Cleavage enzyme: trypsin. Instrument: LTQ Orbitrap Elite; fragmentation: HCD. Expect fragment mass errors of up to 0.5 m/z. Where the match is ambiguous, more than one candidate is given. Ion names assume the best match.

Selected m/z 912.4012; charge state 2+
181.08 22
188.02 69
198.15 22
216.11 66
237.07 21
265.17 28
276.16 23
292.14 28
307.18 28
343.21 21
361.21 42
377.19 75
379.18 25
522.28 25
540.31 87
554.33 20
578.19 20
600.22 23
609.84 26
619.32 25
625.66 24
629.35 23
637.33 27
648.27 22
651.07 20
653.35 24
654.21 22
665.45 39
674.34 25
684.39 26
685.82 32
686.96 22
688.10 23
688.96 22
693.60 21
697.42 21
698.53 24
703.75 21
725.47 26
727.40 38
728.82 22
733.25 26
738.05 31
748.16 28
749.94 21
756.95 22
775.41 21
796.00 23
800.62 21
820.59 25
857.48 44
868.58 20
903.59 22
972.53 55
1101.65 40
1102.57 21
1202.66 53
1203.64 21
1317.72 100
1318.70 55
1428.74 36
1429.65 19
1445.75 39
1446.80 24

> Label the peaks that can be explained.
a2 at 188.02 | b2-H2O at 198.15 | b2 at 216.11 | y2 at 276.16 | b3-H2O at 361.21 | y3 at 377.19 | b3 at 379.18 | y4-H2O at 522.28 | y4 at 540.31 | y5 at 653.35 | y6 at 800.62 | y7 at 857.48 | prec-H2O^2 at 903.59 | y8 at 972.53 | y9 at 1101.65 | y9 13C at 1102.57 | y10 at 1202.66 | y10 13C at 1203.64 | y11 at 1317.72 | y11 13C at 1318.70 | y12 at 1445.75 | y12 13C at 1446.80

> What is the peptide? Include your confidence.
NTYQDTEDGFIYTEK [confident, 99%]

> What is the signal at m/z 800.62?
The peak at m/z 800.62 is y6: the last 6 residues (FIYTEK), charge 1+.

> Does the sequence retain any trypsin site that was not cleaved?
It has none.

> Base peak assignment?
The ion y11 accounts for m/z 1317.72: the last 11 residues (DTEDGFIYTEK), charge 1+.

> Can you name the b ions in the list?
b2 and b3.